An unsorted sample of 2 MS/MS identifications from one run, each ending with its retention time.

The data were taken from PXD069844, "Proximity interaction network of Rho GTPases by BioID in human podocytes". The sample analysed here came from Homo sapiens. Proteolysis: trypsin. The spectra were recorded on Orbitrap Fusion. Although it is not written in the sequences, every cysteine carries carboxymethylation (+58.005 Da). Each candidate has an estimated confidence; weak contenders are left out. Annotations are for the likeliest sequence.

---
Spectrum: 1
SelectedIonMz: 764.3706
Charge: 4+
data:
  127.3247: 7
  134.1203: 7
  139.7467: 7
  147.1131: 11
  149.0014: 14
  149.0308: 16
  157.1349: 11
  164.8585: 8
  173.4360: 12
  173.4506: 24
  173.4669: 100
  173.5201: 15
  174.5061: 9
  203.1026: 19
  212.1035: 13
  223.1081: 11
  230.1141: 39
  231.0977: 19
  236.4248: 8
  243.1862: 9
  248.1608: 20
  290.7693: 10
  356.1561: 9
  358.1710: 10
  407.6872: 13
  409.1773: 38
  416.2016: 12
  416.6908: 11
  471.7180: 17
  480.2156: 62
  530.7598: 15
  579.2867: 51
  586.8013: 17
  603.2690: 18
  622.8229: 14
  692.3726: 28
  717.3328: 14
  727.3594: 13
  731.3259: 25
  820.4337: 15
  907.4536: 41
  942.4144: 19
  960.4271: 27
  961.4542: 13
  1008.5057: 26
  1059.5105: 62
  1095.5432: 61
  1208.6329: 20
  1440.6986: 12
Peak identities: [(147.11, "y1"), (248.16, "y2"), (409.18, "y3"), (480.22, "y4"), (579.29, "y5"), (692.37, "y6"), (820.43, "y7"), (907.45, "y8"), (1008.51, "y9"), (1095.54, "y10"), (1208.63, "y11"), (1440.70, "y13"), (231.10, "b2"), (603.27, "b6"), (731.33, "b7"), (960.43, "b9"), (1059.51, "b10"), (942.41, "b9-H2O"), (203.10, "a2"), (212.10, "QT-H2O internal"), (230.11, "QT internal")]
Likeliest peptide: TEDSGLQTQVIAAATQCALSTSQLVACTK
Estimated confidence: near certain
Runners-up: n/a
Recorded at 159.7 min

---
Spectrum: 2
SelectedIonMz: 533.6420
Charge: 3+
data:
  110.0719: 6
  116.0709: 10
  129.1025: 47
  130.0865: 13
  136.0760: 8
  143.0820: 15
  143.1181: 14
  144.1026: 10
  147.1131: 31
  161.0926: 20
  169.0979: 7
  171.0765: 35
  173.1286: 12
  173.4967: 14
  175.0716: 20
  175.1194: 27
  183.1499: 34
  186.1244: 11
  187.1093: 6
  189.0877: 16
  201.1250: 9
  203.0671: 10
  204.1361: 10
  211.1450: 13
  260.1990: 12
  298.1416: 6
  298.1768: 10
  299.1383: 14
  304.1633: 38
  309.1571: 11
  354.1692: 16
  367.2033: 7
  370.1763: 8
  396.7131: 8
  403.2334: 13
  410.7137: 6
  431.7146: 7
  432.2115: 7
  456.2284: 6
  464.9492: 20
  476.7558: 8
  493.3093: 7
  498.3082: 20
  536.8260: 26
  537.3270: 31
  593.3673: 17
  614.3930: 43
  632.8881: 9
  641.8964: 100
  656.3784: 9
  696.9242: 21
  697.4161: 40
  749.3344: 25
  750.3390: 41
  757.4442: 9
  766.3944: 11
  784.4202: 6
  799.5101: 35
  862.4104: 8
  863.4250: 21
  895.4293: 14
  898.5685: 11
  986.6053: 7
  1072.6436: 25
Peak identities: [(147.11, "y1"), (260.20, "y2"), (614.39, "y6"), (799.51, "y8"), (493.31, "y10^2+"), (1072.64, "y11"), (536.83, "y11^2+"), (593.37, "y12^2+"), (641.90, "y13^2+"), (189.09, "b2"), (129.10, "y1-H2O"), (130.09, "y1-NH3"), (632.89, "y13-H2O^2+"), (696.92, "y14-H2O^2+"), (697.42, "y14-NH3^2+"), (171.08, "b2-H2O"), (299.14, "b3-H2O"), (161.09, "a2"), (169.10, "PA internal"), (173.13, "IS-CO internal"), (175.07, "SS internal"), (183.15, "PI-CO internal"), (186.12, "GK internal"), (187.11, "SV internal"), (201.13, "IS internal"), (211.15, "PI internal"), (298.18, "PIS internal"), (537.33, "y11^2+ isotope")]
Likeliest peptide: STQPISSVGKPASVIK
Estimated confidence: near certain
Runners-up: n/a
Recorded at 64.0 min